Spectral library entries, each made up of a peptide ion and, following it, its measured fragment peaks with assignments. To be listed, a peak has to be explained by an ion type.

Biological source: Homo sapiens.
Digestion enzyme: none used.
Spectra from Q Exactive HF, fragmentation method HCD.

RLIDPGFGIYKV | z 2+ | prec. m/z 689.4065
118.09 (6)(y(1)) 120.08 (46)(F immonium) 136.08 (64)(Y immonium) 229.16 (5)(y(2)-17) 246.18 (28)(y(2)) 383.20 (11)(IDPG internal)
409.25 (10)(y(3)) 498.31 (100)(b(4)) 652.38 (8)(b(6)) 680.39 (10)(prec-18(2+)) 799.45 (8)(b(7)) 856.47 (29)(b(8))
880.50 (25)(y(8)) 941.56 (15)(a(9)) 969.56 (37)(b(9)) 1104.63 (14)(a(10)) 1132.62 (22)(b(10))
Conf.: 99%

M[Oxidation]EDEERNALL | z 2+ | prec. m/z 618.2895
86.10 (100)(L/I immonium) 87.06 (7)(N immonium) 102.06 (12)(E immonium) 112.09 (2)(R-17 immonium) 132.10 (26)(y(1)) 157.13 (3)(AL-28 internal)
185.13 (4)(AL internal) 213.09 (4)(b(2)-64) 217.08 (4)(ED-28 internal) 245.08 (3)(ED internal) 245.19 (18)(y(2)) 249.09 (21)(a(2))
259.08 (9)(b(2)-18) 277.09 (15)(b(2)) 328.12 (2)(b(3)-64) 392.12 (6)(b(3)) 451.67 (3)(b(7)-18(2+)) 460.68 (33)(b(7)(2+))
487.19 (7)(b(8)-18(2+)) 487.69 (5)(b(8)-17(2+)) 496.20 (31)(b(8)(2+)) 586.29 (9)(prec-64(2+)) 586.37 (5)(y(5)) 715.42 (9)(y(6))
844.46 (9)(y(7)) 920.35 (5)(b(7)) 927.38 (9)(b(8)-64) 959.49 (23)(y(8)) 963.39 (6)(a(8)) 973.38 (3)(b(8)-18)
991.39 (26)(b(8)) 1040.47 (3)(b(9)-64) 1088.53 (7)(y(9)) 1104.47 (5)(b(9))
Conf.: 99%

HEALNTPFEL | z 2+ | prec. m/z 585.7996
84.05 (20)(E-18 immonium) 86.10 (100)(L/I immonium) 87.06 (6)(N immonium) 102.06 (35)(E immonium) 110.07 (38)(H immonium) 120.08 (29)(F immonium)
132.10 (34)(y(1)) 181.10 (9)(TP-18 internal) 199.11 (4)(TP internal) 217.14 (31)(PF-28 internal) 239.12 (4)(a(2)) 243.14 (60)(y(2)-18)
245.13 (35)(PF internal) 249.10 (4)(b(2)-18) 249.13 (4)(FE-28 internal) 261.15 (9)(y(2)) 267.11 (22)(b(2)) 277.12 (16)(FE internal)
283.14 (4)(b(5)(2+)) 320.14 (7)(b(3)-18) 324.66 (25)(b(6)-18(2+)) 333.67 (13)(b(6)(2+)) 338.15 (13)(b(3)) 346.18 (4)(TPF internal)
373.19 (11)(b(7)-18(2+)) 374.17 (30)(PFE internal) 451.23 (15)(b(4)) 487.26 (4)(y(4)-18) 505.27 (13)(y(4)) 511.24 (5)(b(9)-18(2+))
565.28 (25)(b(5)) 638.33 (7)(a(6)) 639.34 (4)(a(6) 13C) 648.32 (43)(b(6)-18) 666.33 (61)(b(6)) 882.45 (5)(a(8))
892.44 (4)(b(8)-18) 893.42 (4)(b(8)-17) 910.45 (15)(b(8)) 1039.50 (5)(b(9))
Conf.: 99%

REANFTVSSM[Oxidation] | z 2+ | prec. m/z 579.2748
84.05 (17)(E-18 immonium) 87.06 (4)(N immonium) 102.06 (16)(E immonium) 112.09 (6)(R-17 immonium) 120.08 (22)(F immonium) 166.05 (100)(y(1))
189.09 (19)(y(2)-64) 235.08 (10)(y(2)-18) 253.09 (60)(y(2)) 322.11 (12)(y(3)-18) 340.12 (24)(y(3)) 351.17 (7)(b(6)-18(2+))
357.19 (4)(b(3)) 471.23 (6)(b(4)) 590.31 (5)(a(5)) 618.30 (11)(b(5)) 701.34 (9)(b(6)-18) 719.35 (15)(b(6))
790.43 (40)(a(7)) 818.42 (25)(b(7)) 877.46 (7)(a(8)) 905.46 (18)(b(8)) 964.49 (8)(a(9)) 992.48 (5)(b(9))
Conf.: 99%